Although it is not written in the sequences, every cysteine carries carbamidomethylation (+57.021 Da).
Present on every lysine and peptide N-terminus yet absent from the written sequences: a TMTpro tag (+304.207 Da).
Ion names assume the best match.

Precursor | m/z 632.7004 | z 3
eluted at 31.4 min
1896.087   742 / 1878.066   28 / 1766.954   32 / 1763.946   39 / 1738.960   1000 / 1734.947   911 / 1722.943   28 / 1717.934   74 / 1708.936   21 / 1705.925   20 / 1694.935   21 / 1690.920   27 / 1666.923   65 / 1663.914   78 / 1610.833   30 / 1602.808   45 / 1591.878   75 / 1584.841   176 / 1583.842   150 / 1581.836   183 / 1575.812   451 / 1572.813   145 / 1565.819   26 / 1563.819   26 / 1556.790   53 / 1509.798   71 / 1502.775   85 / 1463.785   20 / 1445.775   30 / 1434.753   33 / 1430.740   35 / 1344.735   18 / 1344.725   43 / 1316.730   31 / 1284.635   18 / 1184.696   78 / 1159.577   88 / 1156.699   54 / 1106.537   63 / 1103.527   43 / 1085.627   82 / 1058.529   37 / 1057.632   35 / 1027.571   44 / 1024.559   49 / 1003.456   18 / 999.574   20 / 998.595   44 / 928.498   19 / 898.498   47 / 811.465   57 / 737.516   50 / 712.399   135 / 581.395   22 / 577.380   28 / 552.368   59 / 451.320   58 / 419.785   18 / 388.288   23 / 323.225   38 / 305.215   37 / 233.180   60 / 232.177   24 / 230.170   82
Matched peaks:
  451.320 y1 +K
  552.368 y2 +T
  712.399 y3 +C
  811.465 y4 +V
  898.498 y5 +S
  1058.529 y6 +C
  1159.577 y7 +T
  737.516 b1 +K
  419.785 b2^2+ +T
  998.595 b3 +C
  1085.627 b4 +S
  1184.696 b5 +V
  1344.725 b6 +C
  1445.775 b7 +T
  1057.632 a4
  1156.699 a5
  1316.730 a6
  1896.087 precursor
  305.215 whole tag
Top candidate: KTCSVCTK
Posterior probability: 90%
Mods: only the fixed ones
Elemental formula: C62[13C]21H145N15[15N]6O23S2
Calculated monoisotopic mass: 1895.0790 Da
Explained intensity: 28%
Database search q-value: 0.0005
Precursor neutral mass: 1895.079 Da
Residues the ladder does not order: none

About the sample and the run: Organism: Rattus norvegicus. Experimental condition: material: hippocampus; time: aged (70 weeks old at start); tmt mix: ethanol gavage and water gavage rats; fraction: 5. Digestion: trypsin. Instrument | Q Exactive HF.